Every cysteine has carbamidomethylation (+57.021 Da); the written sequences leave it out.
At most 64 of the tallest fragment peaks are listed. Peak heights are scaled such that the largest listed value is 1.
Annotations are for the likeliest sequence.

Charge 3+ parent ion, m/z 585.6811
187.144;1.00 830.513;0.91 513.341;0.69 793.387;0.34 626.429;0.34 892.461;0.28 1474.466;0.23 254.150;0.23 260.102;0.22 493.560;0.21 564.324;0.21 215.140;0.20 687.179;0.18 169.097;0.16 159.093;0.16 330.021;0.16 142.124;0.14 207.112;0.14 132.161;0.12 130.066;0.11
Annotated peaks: immonium W 159.09 | int(PA) 169.10 | a(2) 187.14 | b(2) 215.14 | int(GPV) 254.15 | y(5) 513.34 | y(6) 626.43 | y(8) 830.51
ID: TIDKPAWLGFLGPVIK [fairly high, 90%]
Mods: none
Chemical formula: C86H135N19O20
Calculated mass: 1754.0131 Da
Matched intensity: 61%
Bonds covered: 4 of 15
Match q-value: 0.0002
Source protein: Ceruloplasmin (Cp, Q61147)
Residues: 83-98
Species: Mus musculus

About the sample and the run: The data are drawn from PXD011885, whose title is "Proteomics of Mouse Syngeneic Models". Species: Mus musculus. Recorded for this sample: strain: RENCA; tumor type: renal cancer; extract: membrane-enriched fraction. The peptides result from digestion with trypsin. The peptide ions were fragmented by HCD; the mass spectrometer was Q Exactive.